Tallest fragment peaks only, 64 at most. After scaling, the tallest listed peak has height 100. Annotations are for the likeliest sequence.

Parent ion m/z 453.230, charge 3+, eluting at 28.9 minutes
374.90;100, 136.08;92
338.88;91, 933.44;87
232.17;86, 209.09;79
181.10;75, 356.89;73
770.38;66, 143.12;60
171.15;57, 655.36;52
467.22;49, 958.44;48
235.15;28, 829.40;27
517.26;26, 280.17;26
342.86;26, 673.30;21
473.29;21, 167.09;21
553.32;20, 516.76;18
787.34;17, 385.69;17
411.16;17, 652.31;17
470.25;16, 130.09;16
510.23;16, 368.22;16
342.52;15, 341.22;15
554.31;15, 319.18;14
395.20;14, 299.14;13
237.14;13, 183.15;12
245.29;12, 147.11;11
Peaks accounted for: 147.11 (y1 +K); 554.31 (y4 +H(cam)VN); 655.36 (y5 +T); 770.38 (y6 +D); 385.69 (y6^2); 933.44 (y7 +Y); 467.22 (y7^2); 516.76 (y8^2 +V); 130.09 (y1-NH3); 319.18 (y5-H2O^2); 209.09 (b2-H2O); 395.20 (internal-TH(cam)V); 411.16 (internal-DTH(cam)); 510.23 (internal-DTH(cam)V); 136.08 (imm. Y)
Top hit: EPVVYDTH(cam)VNK, probability 70%; else another sequence or form, probability 30%

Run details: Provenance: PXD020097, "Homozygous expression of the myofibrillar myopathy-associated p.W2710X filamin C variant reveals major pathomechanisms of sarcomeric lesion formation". The biological material was derived from Mus musculus. Conditions of this sample: material: soleus muscle fiber sarcoplasm, laser-microdissected; extract: tryptic digest. Digestion enzyme: trypsin. Acquisition was done on Q Exactive.